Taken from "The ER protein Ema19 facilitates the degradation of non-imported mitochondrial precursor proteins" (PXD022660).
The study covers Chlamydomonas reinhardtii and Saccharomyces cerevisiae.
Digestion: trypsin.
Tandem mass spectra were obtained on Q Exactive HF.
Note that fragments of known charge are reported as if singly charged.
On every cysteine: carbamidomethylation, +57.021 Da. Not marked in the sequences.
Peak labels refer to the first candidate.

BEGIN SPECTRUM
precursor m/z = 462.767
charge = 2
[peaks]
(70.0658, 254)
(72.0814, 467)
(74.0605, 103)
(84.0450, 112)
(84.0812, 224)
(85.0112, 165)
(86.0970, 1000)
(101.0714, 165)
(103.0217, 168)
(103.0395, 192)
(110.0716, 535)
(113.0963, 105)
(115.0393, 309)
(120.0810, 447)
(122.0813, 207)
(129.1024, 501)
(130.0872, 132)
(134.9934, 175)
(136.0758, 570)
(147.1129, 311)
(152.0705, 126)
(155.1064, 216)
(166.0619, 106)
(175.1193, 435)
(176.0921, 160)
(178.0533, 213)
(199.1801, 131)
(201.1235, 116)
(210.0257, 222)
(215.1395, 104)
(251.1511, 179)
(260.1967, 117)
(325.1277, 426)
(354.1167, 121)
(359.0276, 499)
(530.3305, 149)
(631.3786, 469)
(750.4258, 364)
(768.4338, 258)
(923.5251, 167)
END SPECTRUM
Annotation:
immonium T	74.06
immonium E-H2O	84.05
immonium L/I	86.10
immonium H	110.07
a1	129.10
y1	175.12
y4	530.33
y5	631.38
y6	768.43
First choice: [Carbamyl]-IHTIIER [likely, 80%]